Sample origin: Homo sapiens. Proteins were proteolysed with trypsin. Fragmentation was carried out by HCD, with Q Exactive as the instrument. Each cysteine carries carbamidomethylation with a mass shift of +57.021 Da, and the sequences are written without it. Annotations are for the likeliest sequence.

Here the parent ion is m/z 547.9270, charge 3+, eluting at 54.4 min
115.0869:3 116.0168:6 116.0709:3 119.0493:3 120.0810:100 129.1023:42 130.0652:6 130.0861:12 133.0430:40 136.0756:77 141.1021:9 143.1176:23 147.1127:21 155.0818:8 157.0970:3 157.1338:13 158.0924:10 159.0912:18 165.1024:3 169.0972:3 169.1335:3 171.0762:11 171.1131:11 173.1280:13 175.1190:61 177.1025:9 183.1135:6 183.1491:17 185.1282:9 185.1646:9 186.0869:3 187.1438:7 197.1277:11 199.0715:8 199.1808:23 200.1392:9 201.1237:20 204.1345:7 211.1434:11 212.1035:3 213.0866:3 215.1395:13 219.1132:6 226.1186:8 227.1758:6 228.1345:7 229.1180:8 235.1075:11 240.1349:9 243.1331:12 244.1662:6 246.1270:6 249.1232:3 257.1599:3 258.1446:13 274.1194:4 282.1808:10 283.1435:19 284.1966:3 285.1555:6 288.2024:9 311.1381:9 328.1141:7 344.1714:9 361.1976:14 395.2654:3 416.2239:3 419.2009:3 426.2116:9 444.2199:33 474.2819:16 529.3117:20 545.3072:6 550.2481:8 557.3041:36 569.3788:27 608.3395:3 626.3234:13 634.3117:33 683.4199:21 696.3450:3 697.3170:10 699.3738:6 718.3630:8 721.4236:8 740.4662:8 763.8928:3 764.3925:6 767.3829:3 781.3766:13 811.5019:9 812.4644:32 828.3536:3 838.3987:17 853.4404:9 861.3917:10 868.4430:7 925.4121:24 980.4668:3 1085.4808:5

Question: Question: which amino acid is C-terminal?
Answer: R = arginine.

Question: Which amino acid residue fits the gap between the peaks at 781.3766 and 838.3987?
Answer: The gap comes to 57.0221. The residue that fits is glycine (G), residue mass 57.0215.

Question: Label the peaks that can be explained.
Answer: 175.1190 = y1, 361.1976 = y2, 474.2819 = y3, 634.3117 = y4, 781.3766 = y5, 838.3987 = y6, 444.2199 = b4, 557.3041 = b5, 861.3917 = b8, 158.0924 = y1-NH3, 344.1714 = y2-NH3, 426.2116 = b4-H2O, 416.2239 = a4, 529.3117 = a5, 120.0810 = F immonium, 133.0430 = C(cam) immonium, 159.0912 = W immonium

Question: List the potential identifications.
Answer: RGETLCSGFCLWR
Posterior probability: 0.99